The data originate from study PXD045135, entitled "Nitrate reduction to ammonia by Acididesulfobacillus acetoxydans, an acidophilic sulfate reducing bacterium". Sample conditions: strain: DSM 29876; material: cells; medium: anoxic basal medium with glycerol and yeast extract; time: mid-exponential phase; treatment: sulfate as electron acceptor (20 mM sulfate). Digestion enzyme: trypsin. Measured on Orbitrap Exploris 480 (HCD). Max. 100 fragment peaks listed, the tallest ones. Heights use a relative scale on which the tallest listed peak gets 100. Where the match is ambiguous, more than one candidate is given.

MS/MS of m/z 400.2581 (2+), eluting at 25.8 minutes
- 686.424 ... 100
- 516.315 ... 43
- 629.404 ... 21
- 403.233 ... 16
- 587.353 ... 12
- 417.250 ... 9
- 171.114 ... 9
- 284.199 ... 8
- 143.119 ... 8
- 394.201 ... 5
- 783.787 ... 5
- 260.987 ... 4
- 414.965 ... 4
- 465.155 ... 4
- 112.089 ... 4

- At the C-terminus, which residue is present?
  V, valine.

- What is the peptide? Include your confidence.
  LGLLERV
Posterior probability: 0.95

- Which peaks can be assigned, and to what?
  immonium R-NH3	112.089
a_2	143.119
b_2	171.114
b_3	284.199
y_3	403.233
y_4	516.315
y_5	629.404
y_6	686.424